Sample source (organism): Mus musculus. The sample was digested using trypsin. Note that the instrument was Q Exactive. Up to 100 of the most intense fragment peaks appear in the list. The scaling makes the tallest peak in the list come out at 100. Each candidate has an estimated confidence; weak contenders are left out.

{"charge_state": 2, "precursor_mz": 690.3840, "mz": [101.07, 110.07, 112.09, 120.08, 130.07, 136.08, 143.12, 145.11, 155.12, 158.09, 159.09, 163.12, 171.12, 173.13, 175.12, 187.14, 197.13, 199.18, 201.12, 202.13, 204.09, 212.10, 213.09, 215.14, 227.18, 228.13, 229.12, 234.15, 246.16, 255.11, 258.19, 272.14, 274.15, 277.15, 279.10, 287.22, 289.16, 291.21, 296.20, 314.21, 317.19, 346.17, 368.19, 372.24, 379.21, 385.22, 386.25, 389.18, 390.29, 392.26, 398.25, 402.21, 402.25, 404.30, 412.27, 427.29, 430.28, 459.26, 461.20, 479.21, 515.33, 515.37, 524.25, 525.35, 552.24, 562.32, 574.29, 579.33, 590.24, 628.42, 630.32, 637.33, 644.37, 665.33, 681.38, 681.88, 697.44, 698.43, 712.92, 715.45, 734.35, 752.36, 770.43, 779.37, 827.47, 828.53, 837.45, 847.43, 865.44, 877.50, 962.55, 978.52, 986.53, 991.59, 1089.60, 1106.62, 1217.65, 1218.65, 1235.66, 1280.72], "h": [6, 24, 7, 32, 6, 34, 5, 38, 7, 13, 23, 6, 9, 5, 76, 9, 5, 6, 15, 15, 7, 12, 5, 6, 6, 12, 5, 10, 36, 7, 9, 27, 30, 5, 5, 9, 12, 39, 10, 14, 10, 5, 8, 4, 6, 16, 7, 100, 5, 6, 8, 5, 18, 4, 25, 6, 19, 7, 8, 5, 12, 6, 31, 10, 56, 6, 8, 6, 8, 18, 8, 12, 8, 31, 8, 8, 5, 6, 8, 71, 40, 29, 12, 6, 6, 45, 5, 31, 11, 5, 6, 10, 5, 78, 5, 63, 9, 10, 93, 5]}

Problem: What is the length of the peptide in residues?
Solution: Its length is 10 residues.

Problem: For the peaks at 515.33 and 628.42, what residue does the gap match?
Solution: The step is 113.09; leucine or isoleucine (L/I) has residue mass 113.08 and matches it.

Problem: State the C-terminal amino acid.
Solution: Arginine, written R.

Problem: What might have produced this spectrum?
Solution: [iTRAQ4plex]-EDYLSLILNR
Chance of being right: 99%

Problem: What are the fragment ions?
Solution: 175.12 (y1), 289.16 (y2), 402.25 (y3), 515.33 (y4), 628.42 (y5), 715.45 (y6), 828.53 (y7), 991.59 (y8), 1106.62 (y9), 274.15 (b1), 389.18 (b2), 552.24 (b3), 665.33 (b4), 752.36 (b5), 865.44 (b6), 978.52 (b7), 158.09 (y1-NH3), 272.14 (y2-NH3), 385.22 (y3-NH3), 697.44 (y6-H2O), 1089.60 (y9-NH3), 734.35 (b5-H2O), 847.43 (b6-H2O), 246.16 (a1), 524.25 (a3), 637.33 (a4), 837.45 (a6), 681.38 (precursor-H2O 2+), 681.88 (precursor-NH3 2+), 173.13 (internal LS-CO), 199.18 (internal LI-CO), 201.12 (internal LS), 227.18 (internal LI), 228.13 (internal LN), 277.15 (internal YL), 279.10 (internal DY), 296.20 (internal LSL-H2O), 314.21 (internal LSL), 427.29 (internal LSLI), 479.21 (internal DYLS), 112.09 (immonium R-NH3), 136.08 (immonium Y), 145.11 (tag ion)

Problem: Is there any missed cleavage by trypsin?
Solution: Missed sites: 0.